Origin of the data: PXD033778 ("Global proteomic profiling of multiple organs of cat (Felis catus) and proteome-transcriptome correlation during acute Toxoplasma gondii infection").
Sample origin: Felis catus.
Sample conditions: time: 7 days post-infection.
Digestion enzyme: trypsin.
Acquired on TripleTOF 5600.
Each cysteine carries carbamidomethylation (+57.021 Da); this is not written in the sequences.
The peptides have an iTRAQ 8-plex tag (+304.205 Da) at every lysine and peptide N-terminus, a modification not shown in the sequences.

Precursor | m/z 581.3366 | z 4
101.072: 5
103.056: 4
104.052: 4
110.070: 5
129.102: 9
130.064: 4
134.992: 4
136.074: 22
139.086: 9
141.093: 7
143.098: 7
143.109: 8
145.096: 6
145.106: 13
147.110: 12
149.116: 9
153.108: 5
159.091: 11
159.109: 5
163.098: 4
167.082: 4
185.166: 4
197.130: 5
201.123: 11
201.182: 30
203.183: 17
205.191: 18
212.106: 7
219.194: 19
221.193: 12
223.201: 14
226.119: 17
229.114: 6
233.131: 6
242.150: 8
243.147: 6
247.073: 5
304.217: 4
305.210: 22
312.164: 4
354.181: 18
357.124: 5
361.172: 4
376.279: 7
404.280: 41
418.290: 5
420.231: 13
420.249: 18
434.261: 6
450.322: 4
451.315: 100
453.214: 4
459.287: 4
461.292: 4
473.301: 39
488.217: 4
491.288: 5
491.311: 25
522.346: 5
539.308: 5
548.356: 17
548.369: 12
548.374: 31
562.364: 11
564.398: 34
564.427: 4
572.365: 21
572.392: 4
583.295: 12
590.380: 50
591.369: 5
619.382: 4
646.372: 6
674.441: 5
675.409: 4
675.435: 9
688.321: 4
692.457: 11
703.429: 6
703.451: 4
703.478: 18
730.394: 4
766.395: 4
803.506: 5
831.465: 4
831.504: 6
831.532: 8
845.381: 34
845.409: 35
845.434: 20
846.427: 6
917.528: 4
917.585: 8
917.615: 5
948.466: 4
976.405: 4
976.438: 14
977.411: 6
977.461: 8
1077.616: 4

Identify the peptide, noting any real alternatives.
VSVLQMDITNPQQIK 99%

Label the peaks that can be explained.
immonium Q: 101.072
immonium M: 104.052
cleaved tag: 305.210
a1: 376.279
b1: 404.280
y1: 451.315
y5²⁺: 459.287
b2-H2O: 473.301
int LQMD: 488.217
b2: 491.311
y2: 564.398
b3-H2O: 572.365
b3: 590.380
y3-NH3: 675.435
y3: 692.457
y4-NH3: 803.506
b5: 831.532
y5: 917.585